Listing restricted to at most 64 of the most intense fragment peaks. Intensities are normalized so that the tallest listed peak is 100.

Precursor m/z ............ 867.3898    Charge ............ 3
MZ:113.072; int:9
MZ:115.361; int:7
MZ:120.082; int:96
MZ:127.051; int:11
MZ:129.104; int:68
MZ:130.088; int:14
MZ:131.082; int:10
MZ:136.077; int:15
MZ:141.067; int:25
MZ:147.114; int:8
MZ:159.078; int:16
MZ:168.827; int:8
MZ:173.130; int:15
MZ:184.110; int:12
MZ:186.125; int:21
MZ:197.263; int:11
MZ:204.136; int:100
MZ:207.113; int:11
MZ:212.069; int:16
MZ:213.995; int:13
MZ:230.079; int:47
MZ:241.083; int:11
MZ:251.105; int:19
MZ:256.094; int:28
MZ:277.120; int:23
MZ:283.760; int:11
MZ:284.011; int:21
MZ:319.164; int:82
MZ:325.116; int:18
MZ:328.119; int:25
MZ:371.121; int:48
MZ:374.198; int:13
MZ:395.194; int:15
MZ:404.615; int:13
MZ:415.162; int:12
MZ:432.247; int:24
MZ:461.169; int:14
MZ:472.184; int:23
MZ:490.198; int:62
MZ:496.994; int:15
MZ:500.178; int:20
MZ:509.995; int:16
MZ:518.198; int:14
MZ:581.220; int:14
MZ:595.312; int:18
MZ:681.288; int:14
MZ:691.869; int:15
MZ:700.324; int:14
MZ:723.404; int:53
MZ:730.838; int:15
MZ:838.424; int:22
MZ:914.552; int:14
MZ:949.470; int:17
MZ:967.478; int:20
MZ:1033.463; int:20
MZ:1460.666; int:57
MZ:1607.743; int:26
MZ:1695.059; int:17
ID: GTDNFEESIFSQDYEDKYLDGK
Estimated confidence: 99%
PTMs: none
Protein's organism: Homo sapiens
Neutral mass: 2599.148 Da
Order taken from the database: G1-T2, D3-F5, E6-I9, S11-Y14, E15-D16
Marked peaks: 120.08 = immonium F | 129.10 = y1-H2O | 130.09 = y1-NH3 | 131.08 = a2 | 136.08 = immonium Y | 141.07 = b2-H2O | 147.11 = y1 | 159.08 = b2 | 186.13 = y2-H2O | 204.14 = y2 | 230.08 = int. DN | 256.09 = b3-H2O | 277.12 = int. FE | 319.16 = y3 | 371.12 = b4-NH3 | 432.25 = y4 | 595.31 = y5 | 723.40 = y6 | 730.84 = y12^2+ | 949.47 = y8-H2O | 967.48 = y8 | 1033.46 = y17^2+ | 1460.67 = y12 | 1607.74 = y13

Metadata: Material from Homo sapiens was analysed. Frag. method: HCD.